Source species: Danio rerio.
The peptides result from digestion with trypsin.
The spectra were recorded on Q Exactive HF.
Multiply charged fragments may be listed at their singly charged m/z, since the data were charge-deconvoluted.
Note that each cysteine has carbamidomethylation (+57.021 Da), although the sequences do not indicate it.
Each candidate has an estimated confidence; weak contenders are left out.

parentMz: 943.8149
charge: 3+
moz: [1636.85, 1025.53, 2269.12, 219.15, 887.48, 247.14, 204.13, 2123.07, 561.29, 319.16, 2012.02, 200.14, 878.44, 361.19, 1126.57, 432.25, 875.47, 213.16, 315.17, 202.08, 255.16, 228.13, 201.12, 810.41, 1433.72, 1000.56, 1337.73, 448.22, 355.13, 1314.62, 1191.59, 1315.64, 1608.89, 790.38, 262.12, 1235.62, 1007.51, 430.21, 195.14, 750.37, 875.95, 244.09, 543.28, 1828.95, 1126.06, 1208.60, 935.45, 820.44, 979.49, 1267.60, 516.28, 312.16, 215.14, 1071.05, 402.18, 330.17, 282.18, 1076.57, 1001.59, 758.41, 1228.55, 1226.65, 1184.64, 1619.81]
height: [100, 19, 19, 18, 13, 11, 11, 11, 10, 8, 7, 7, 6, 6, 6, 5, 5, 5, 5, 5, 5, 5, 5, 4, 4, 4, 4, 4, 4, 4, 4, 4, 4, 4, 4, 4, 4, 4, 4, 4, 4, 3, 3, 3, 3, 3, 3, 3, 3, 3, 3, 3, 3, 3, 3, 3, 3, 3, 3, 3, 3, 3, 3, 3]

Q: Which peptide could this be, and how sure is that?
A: VFNSLEQDFLPSDSHLINLVEIDGK
How sure: secure, 99%

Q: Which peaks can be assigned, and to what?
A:
m/z 200.14: int IN-CO
m/z 201.12: int SL
m/z 202.08: int NS
m/z 204.13: y2
m/z 213.16: int LV
m/z 219.15: a2
m/z 228.13: int IN
m/z 244.09: int QD
m/z 247.14: b2
m/z 262.12: int FN
m/z 312.16: int SLE-H2O
m/z 315.17: int NSL
m/z 319.16: y3
m/z 330.17: int SLE
m/z 361.19: b3
m/z 430.21: b4-H2O
m/z 432.25: y4
m/z 448.22: b4
m/z 543.28: y5-H2O
m/z 561.29: y5
m/z 810.41: y15-NH3^2
m/z 875.47: y16^2
m/z 887.48: y8
m/z 1000.56: y9
m/z 1126.06: b20-H2O^2
m/z 1126.57: b20-NH3^2
m/z 1191.59: y21^2
m/z 1337.73: y12
m/z 1619.81: y15-NH3
m/z 1636.85: y15
m/z 2012.02: y18
m/z 2123.07: y19-NH3
m/z 2269.12: b20

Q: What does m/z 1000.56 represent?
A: m/z 1000.56 represents y9, namely the last 9 residues (INLVEIDGK), charge 1+.